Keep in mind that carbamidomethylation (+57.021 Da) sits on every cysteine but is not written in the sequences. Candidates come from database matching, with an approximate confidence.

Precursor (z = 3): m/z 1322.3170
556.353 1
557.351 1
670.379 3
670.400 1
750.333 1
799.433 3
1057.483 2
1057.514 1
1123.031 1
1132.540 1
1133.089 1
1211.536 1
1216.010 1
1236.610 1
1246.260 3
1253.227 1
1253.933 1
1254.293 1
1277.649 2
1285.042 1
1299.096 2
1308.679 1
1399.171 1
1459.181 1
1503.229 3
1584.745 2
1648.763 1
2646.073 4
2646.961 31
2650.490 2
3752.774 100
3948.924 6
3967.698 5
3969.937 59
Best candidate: LVPVFNEYGDTDIQIFGYTDNTGKPEYNLTLSGQR (tentative)
Measured neutral mass: 3963.929 Da
What each peak is: 1277.649 -> y11; 1057.514 -> y19²⁺; 3752.774 -> y33; 556.353 -> b5; 670.400 -> b6; 799.433 -> b7

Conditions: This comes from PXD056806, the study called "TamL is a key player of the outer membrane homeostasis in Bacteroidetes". The sample under study is from Flavobacterium johnsoniae. Digestion protease: trypsin. Spectra were acquired on timsTOF Pro.